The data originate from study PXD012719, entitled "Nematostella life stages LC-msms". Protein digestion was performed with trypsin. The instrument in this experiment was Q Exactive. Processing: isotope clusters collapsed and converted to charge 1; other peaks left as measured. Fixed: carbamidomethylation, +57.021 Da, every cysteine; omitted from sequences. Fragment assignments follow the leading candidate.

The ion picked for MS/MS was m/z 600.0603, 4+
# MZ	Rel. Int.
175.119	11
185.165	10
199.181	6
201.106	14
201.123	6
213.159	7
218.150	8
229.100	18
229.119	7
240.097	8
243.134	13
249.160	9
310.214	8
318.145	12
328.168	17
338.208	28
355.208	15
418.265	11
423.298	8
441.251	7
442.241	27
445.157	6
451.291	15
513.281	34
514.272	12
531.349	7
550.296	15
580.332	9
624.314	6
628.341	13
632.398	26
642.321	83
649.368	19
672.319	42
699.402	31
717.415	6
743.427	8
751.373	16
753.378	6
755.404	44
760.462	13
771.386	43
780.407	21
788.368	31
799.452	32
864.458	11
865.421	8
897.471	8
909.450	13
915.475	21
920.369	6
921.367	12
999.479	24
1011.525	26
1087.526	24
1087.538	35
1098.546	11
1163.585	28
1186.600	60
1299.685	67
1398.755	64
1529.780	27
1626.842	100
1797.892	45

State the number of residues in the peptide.
It contains 21 residues.

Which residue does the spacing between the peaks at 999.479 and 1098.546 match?
Observed difference: 99.067. Matching residue: valine (V). Residue mass: 99.068.

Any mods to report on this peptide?
No modification to report.

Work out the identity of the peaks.
y1 175.119, y5 628.341, y6 788.368, y9 1087.526, y10 1186.600, y11 1299.685, y12 1398.755, y13 1529.780, y14 1626.842, b6 672.319, b7 771.386, b9 999.479, b10 1098.546, b7-H2O 753.378, int VPM 328.168, int PMVL 441.251, int DAEE 445.157

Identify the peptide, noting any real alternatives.
VKDAEEVPMVLVGNKCDLPQR
Probability: 99%